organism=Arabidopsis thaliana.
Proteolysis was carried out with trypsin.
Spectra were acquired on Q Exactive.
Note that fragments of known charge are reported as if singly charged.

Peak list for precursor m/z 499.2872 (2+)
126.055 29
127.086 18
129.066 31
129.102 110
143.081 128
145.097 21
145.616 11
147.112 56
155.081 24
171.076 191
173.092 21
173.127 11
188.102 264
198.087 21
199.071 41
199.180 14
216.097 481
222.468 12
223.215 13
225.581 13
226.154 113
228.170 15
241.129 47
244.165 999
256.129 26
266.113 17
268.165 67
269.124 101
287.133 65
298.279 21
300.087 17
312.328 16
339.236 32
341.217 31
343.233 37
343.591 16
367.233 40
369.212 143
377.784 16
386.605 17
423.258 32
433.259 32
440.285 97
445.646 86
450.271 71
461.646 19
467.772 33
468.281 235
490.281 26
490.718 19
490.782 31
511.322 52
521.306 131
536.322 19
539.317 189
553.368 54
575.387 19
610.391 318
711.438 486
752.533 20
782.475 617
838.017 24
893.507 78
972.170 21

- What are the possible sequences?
  1) NTATGPLVPK 98%

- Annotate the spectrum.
  internal GP-28 127.09
y1-18 129.10
internal TA-28 145.10
y1 147.11
internal GP 155.08
internal TA 173.09
a2 188.10
b2-18 198.09
b2-17 199.07
b2 216.10
y2-18 226.15
y2 244.17
internal TGP 256.13
internal GPL 268.17
b3-18 269.12
b3 287.13
y3 343.23
internal GPLV 367.23
internal TGPL 369.21
y9-18^2 433.26
prec-18^2 490.28
prec-18^2+i 490.78
y5 553.37
y6 610.39
y7 711.44
y8 782.48

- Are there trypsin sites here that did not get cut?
  No missed sites.

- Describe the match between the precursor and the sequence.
  A theoretical m/z of 499.2875 puts the error at -0.5 ppm.

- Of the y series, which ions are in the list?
  y1, y2, y3, y5, y6, y7 and y8.